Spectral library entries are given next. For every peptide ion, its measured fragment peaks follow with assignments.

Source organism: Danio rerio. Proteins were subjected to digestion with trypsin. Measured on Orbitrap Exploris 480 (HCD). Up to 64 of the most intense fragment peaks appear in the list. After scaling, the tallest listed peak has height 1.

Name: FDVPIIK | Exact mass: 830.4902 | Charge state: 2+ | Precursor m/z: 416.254
Peak, mz, intensity, annotation
1, 110.072, 0.050, 
2, 110.455, 0.029, 
3, 120.070, 0.050, 
4, 120.081, 1.000, imm F
5, 123.117, 0.042, 
6, 129.103, 0.081, y1-H2O
7, 130.086, 0.055, y1-NH3
8, 143.118, 0.063, 
9, 147.113, 0.081, y1
10, 156.077, 0.037, 
11, 171.114, 0.062, 
12, 183.149, 0.081, PI-CO internal
13, 191.119, 0.036, 
14, 197.129, 0.047, VP internal
15, 199.181, 0.038, 
16, 202.107, 0.035, 
17, 211.145, 0.192, PI internal
18, 216.122, 0.140, 
19, 217.098, 0.104, 
20, 217.137, 0.051, 
21, 235.109, 0.117, a2
22, 260.196, 0.183, y2
23, 263.104, 0.207, b2
24, 272.165, 0.027, 
25, 310.214, 0.038, VPI internal
26, 312.158, 0.046, 
27, 324.228, 0.071, PII internal
28, 324.582, 0.030, 
29, 326.967, 0.031, 
30, 327.967, 0.081, 
31, 344.976, 0.203, 
32, 345.977, 0.650, 
33, 346.973, 0.061, 
34, 353.144, 0.036, 
35, 372.077, 0.039, 
36, 400.008, 0.042, 
37, 425.237, 0.057, DVPI internal
38, 459.217, 0.029, b4
39, 470.334, 0.347, y4
40, 500.588, 0.031, 
41, 569.399, 0.143, y5
42, 684.422, 0.152, y6
43, 685.437, 0.056, 
44, 850.620, 0.035, 
Reliability: almost certain

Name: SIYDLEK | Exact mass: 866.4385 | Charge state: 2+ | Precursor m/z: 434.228
Peak, mz, intensity, annotation
1, 110.072, 0.040, 
2, 120.081, 0.145, 
3, 127.050, 0.036, 
4, 128.107, 0.049, 
5, 129.102, 0.087, y1-H2O
6, 130.086, 0.041, y1-NH3
7, 136.076, 0.162, imm Y
8, 147.113, 0.122, y1
9, 156.077, 0.035, 
10, 166.087, 0.014, 
11, 173.056, 0.018, 
12, 173.129, 1.000, a2
13, 175.119, 0.055, 
14, 177.103, 0.017, 
15, 197.128, 0.016, 
16, 199.181, 0.392, 
17, 201.124, 0.113, b2
18, 208.953, 0.021, 
19, 210.950, 0.050, 
20, 215.140, 0.020, LE-CO internal
21, 221.129, 0.070, 
22, 227.102, 0.021, 
23, 227.176, 0.281, 
24, 229.118, 0.030, DL internal
25, 229.155, 0.016, 
26, 233.165, 0.036, 
27, 240.134, 0.027, 
28, 243.135, 0.023, LE internal
29, 249.125, 0.022, 
30, 249.159, 0.016, 
31, 250.121, 0.015, 
32, 251.103, 0.020, YD-CO internal
33, 258.146, 0.074, y2-H2O
34, 261.160, 0.014, 
35, 265.141, 0.166, 
36, 276.156, 0.091, y2
37, 279.098, 0.091, YD internal
38, 303.177, 0.067, 
39, 321.681, 0.028, 
40, 348.228, 0.021, 
41, 358.159, 0.025, DLE internal
42, 364.187, 0.017, b3
43, 373.209, 0.016, 
44, 389.240, 0.122, y3
45, 392.180, 0.088, IYD internal
46, 416.037, 0.018, 
47, 432.221, 0.051, 
48, 470.266, 0.034, 
49, 471.266, 0.036, 
50, 493.233, 0.022, 
51, 504.265, 0.107, y4
52, 511.260, 0.023, 
53, 512.247, 0.028, 
54, 521.225, 0.032, YDLE internal
55, 529.273, 0.638, 
56, 590.319, 0.021, 
57, 618.333, 0.020, 
58, 625.331, 0.017, 
59, 642.358, 0.426, 
60, 649.316, 0.017, y5-H2O
61, 667.330, 0.545, y5
62, 753.379, 0.017, 
63, 755.444, 0.055, 
64, 780.415, 0.015, y6
Reliability: almost certain